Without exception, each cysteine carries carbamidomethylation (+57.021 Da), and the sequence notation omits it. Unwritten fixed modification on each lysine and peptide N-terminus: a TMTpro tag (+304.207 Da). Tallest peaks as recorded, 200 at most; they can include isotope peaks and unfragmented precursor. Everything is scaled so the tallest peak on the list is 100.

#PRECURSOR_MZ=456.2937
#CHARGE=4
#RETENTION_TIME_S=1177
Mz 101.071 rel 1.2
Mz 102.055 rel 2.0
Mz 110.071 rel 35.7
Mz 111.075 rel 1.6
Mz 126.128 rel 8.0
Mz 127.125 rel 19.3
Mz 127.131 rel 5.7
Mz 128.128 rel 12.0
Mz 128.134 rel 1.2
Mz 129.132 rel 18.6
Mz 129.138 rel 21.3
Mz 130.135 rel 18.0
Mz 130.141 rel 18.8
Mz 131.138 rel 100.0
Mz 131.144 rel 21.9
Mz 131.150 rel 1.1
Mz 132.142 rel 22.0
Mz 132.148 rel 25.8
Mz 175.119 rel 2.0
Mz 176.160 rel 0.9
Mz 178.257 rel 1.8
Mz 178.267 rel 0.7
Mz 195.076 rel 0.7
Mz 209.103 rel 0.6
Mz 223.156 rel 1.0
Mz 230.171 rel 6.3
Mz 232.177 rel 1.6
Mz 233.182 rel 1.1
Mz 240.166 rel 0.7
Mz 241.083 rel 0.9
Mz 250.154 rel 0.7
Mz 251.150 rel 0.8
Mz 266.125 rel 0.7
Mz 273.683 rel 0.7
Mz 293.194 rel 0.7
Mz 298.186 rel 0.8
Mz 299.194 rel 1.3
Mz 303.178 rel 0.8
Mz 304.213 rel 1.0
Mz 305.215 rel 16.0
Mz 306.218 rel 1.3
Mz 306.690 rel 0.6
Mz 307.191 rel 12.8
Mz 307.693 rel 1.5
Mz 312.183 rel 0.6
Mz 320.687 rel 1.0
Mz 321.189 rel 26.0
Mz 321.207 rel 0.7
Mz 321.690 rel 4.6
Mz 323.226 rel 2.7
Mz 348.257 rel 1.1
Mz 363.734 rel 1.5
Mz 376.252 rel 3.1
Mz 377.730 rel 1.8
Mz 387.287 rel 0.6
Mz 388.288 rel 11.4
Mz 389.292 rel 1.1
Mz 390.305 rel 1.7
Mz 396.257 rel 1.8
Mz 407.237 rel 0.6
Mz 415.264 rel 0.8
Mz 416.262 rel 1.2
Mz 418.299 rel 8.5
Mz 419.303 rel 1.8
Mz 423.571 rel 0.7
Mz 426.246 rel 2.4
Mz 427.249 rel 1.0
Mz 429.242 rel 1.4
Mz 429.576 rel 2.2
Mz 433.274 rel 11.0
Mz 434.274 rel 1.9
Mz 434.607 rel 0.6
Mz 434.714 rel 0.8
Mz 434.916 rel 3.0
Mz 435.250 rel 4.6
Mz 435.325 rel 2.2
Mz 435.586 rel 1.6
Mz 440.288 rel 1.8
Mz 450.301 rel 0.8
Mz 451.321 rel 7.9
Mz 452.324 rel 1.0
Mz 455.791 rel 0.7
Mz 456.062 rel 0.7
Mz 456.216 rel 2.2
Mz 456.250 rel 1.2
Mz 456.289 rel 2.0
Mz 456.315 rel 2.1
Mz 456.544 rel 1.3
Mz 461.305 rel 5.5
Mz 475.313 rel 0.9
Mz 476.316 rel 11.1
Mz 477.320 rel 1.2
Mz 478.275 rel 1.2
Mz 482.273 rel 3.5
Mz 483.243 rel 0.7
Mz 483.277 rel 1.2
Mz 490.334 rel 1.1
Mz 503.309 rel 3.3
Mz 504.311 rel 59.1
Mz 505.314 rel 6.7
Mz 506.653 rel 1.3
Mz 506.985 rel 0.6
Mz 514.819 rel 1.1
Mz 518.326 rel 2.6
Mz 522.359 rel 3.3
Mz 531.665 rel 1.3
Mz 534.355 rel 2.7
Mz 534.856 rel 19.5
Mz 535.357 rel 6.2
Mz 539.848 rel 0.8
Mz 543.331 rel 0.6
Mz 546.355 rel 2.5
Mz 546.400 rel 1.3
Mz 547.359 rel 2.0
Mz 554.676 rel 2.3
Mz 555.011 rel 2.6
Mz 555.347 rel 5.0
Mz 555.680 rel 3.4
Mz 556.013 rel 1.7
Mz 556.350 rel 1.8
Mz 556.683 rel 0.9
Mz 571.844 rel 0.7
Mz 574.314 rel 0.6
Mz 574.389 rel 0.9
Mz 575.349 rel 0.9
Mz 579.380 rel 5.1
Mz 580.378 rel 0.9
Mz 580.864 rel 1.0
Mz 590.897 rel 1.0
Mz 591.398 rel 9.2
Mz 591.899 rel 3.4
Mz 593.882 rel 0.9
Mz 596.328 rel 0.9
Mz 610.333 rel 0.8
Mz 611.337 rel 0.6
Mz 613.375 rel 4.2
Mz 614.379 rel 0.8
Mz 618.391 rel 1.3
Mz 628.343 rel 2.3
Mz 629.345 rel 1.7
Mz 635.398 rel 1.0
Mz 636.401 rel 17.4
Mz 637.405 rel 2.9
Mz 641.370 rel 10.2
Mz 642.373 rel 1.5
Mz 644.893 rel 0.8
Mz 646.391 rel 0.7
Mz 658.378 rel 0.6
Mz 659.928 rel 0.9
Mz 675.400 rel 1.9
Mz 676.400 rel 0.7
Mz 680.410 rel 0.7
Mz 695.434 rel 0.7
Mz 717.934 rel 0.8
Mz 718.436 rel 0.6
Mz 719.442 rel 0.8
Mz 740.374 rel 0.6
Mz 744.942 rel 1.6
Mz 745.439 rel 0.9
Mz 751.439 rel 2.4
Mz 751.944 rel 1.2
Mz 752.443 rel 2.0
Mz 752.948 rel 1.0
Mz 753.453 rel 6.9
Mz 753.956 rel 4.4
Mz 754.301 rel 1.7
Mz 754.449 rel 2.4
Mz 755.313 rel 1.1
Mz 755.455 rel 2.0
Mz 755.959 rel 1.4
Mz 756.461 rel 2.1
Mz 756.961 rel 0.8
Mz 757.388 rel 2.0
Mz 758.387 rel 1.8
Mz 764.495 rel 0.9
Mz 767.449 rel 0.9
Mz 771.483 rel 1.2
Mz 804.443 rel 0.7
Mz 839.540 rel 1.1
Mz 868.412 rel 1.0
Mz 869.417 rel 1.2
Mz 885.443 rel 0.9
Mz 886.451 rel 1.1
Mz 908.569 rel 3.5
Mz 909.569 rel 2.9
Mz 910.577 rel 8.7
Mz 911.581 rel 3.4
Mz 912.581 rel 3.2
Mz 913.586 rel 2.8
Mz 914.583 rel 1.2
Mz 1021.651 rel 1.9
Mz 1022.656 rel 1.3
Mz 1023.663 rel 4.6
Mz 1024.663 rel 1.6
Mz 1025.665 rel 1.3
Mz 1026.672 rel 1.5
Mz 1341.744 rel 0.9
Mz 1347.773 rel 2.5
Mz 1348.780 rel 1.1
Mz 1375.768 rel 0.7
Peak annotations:
  110.071 Imm-H
  111.075 Imm-H isotope
  126.128 tag reporter
  127.125 tag reporter
  127.131 tag reporter
  128.128 tag reporter
  128.134 tag reporter
  129.132 tag reporter
  129.138 tag reporter
  130.135 tag reporter
  130.141 tag reporter
  131.138 tag reporter
  131.144 tag reporter
  131.150 tag reporter
  132.142 tag reporter
  132.148 tag reporter
  209.103 int. AH
  223.156 int. HL-CO
  251.150 int. HL
  266.125 int. GAH
  305.215 tag ion
  306.218 tag ion isotope
  312.183 b4-H2O++
  321.189 b4++
  321.690 b4++ isotope
  348.257 a1+
  376.252 b1+
  377.730 b5++
  396.257 b6+++
  415.264 b7+++
  433.274 b2+
  434.274 b2+ isotope
  440.288 y7+++
  451.321 y1+
  452.324 y1+ isotope
  476.316 a3+
  477.320 a3+ isotope
  490.334 int. KG
  504.311 b3+
  505.314 b3+ isotope
  522.359 y2+
  534.856 y5++
  535.357 y5++ isotope
  579.380 y3+
  580.378 y3+ isotope
  591.398 y6++
  591.899 y6++ isotope
  593.882 b6++
  613.375 a4+
  614.379 a4+ isotope
  618.391 y4-H2O+
  636.401 y4+
  637.405 y4+ isotope
  641.370 b4+
  642.373 b4+ isotope
  659.928 y7++
  911.581 prec++
Proposed peptide: AGAHLKGGAK, 99%
Modifications: only the fixed ones | Precursor mass error: +2.8 ppm | Explained intensity: 69% | Bond coverage: 9 of 9 | Order not fixed by the main ion series: none

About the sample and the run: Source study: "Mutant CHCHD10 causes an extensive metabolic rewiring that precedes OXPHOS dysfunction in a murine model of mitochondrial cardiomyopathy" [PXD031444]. Sample species: Mus musculus. Sample conditions: material: heart. Proteins were cut into peptides with trypsin. Acquisition: HCD on Orbitrap Fusion Lumos.